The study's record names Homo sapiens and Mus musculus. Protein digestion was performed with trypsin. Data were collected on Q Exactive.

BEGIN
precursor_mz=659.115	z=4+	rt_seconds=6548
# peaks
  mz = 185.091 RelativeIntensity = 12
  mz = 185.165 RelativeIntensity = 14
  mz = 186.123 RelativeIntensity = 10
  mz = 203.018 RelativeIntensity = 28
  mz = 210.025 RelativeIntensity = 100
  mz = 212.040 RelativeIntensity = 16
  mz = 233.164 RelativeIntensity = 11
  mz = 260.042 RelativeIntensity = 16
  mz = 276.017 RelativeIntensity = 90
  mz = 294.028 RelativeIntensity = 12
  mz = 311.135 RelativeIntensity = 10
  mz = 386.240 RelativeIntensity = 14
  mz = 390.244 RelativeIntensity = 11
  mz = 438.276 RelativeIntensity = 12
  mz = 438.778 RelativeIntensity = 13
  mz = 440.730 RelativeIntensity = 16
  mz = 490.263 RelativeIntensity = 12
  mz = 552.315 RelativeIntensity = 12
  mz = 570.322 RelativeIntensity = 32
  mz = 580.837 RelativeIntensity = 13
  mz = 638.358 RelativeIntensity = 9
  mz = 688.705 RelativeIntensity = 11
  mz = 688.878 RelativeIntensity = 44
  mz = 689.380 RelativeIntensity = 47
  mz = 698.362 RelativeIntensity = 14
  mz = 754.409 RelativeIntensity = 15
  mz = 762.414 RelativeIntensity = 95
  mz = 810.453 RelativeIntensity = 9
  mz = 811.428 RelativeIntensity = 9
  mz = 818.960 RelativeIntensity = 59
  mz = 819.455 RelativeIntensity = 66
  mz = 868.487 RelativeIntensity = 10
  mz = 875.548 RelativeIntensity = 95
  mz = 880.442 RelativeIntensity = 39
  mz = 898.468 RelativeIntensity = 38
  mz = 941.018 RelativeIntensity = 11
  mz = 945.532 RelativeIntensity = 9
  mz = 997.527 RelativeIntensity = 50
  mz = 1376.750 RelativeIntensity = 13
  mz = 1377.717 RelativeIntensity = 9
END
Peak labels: 390.24 -> y3; 875.55 -> y7; 438.28 -> y7 2+; 580.84 -> y10 2+; 638.36 -> y11 2+; 1376.75 -> y12; 688.88 -> y12 2+; 762.41 -> y13 2+; 818.96 -> y14 2+; 868.49 -> y15 2+; 688.71 -> y19 3+; 386.24 -> b4; 570.32 -> b6; 754.41 -> b8; 811.43 -> b9; 898.47 -> b10; 997.53 -> b11; 552.32 -> b6-H2O; 880.44 -> b10-H2O; 440.73 -> b10-H2O 2+; 490.26 -> b11-H2O 2+; 185.09 -> internal-SP; 438.78 -> y7 2+ isotope; 689.38 -> y12 2+ isotope; 819.46 -> y14 2+ isotope
Matches:
- KVASPSPSGSVLFTDEGVPKFLSRK (99%)
PTMs: none
Formula: C119H193N31O36
Explained intensity: 68%
Backbone bonds with an ion: 12 of 24
Organism: Homo sapiens
Measured neutral mass: 2632.431 Da
Order not shown by the fragments: K1-S4, P5-S6, P7-S8, E16-V18, P19-L22, S23-K25